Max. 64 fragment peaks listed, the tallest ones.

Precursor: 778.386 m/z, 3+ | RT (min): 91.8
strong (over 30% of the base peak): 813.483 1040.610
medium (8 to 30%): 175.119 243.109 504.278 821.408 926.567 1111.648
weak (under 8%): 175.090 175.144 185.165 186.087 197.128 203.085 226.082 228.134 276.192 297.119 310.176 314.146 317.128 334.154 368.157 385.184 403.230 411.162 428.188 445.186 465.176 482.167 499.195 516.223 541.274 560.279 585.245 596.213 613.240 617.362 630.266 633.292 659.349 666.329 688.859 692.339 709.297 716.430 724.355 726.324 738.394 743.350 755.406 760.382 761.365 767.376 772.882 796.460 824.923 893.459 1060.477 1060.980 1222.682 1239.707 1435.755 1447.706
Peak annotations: [(310.176, "y2+"), (666.329, "y5+"), (767.376, "y6+"), (1447.706, "y12+"), (724.355, "y12++"), (772.882, "y13++"), (821.408, "y14++"), (692.339, "b5+")]
Potential peptides:
  KYWDVPPPGFEHITPMQYK 0.90
Mods: none | Theoretical neutral mass: 2332.1351 Da | Bonds covered: 6 of 18 | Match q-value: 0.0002 | Protein match: Splicing factor U2AF 65 kDa subunit (U2AF2, P26368) | Precursor neutral mass: 2332.136 Da | Order not shown by the fragments: K1-V5, P8-I13, P15-Q17, Y18-K19

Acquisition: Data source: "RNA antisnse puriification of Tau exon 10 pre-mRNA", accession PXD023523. The sample derives from Homo sapiens. Proteins were subjected to digestion with trypsin. Instrument: Q Exactive HF; fragmentation: HCD.